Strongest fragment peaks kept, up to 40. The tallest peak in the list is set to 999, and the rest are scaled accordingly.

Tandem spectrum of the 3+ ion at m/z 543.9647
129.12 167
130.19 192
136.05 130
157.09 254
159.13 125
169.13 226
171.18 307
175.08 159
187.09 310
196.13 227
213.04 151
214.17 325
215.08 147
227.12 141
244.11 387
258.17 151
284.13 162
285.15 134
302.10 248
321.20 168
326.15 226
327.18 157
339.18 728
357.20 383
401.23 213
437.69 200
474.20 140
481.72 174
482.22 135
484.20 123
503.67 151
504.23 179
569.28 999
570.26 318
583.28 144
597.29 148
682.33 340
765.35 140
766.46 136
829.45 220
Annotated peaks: 159.13: a2; 169.13: b2-H2O; 187.09: b2; 227.12: y2-NH3; 244.11: y2; 284.13: b3-H2O; 302.10: b3; 339.18: y3-H2O; 357.20: y3; 401.23: b4 or b8++; 482.22: b5-H2O; 569.28: y5; 570.26: y5 isotope; 583.28: b6-H2O; 682.33: y6; 829.45: y7
Shortlist: {"VSDVVTSLM[+15.9949]IPDLPK": 0.99}
Mods: oxidation on M9
Precursor error: +1.7 ppm
Intensity explained: 54%
Backbone bonds with an ion: 7 of 14
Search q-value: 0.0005
Protein match: OpcA protein (Tery_0685, Q118F2)
Residues: 188-202
Organism: Trichodesmium erythraeum
Measured neutral mass: 1628.872 Da
Order not fixed by the main ion series: V1-S2, V4-L8, P11-D12, P14-K15

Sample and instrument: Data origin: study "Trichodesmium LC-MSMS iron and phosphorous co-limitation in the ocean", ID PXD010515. Derived from Trichodesmium erythraeum IMS101. The sample: strain: IMS101. Digestion was done with trypsin. Spectrometer: Orbitrap Fusion. Fragment m/z values are accurate only to about 0.5.